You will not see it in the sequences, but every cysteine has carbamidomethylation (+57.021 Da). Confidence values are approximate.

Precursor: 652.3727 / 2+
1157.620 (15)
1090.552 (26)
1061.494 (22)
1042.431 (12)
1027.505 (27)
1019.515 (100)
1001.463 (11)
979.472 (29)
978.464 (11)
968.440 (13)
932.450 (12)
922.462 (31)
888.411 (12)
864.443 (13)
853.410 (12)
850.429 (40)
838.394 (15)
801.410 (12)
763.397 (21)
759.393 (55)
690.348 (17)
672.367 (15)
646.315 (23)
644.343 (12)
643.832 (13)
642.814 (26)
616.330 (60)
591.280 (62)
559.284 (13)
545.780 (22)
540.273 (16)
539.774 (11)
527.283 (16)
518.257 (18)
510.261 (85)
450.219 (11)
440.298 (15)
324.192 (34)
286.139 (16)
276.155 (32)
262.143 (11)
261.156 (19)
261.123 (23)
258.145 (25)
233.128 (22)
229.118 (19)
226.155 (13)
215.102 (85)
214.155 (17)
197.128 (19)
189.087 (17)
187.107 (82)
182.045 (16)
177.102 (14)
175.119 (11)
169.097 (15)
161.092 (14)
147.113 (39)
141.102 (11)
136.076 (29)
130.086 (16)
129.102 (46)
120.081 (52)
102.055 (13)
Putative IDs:
- RALVPGFISTDK (0.90)
Mods: none
Precursor mass error: +1.0 ppm
Explained intensity: 13%
Bonds covered: 4 of 11
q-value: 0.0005
Neutral mass: 1302.731 Da
Residues whose order the peaks leave open: R1-V4, P5-I8, S9-T10
Matched peaks: 147.113 is y1+, 262.143 is y2+, 450.219 is y4+, 864.443 is y8+, 440.298 is b4+, 1157.620 is b11+, 129.102 is y1-H2O+, 130.086 is y1-NH3+, 120.081 is F immonium
Further peaks fit a co-eluting peptide: DVAPYLQAADNK, charge 2, m/z 652.83; its peaks: 215.102 is b2+, 261.156 is y2+, 286.139 is b3+, 518.257 is y5+, 646.315 is y6+, 922.462 is y8+, 1019.515 is y9+, 1090.552 is y10+

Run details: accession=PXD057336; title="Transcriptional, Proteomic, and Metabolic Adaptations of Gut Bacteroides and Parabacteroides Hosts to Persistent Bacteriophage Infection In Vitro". The protease used was trypsin. How were the spectra acquired? On Orbitrap Exploris 480, using HCD.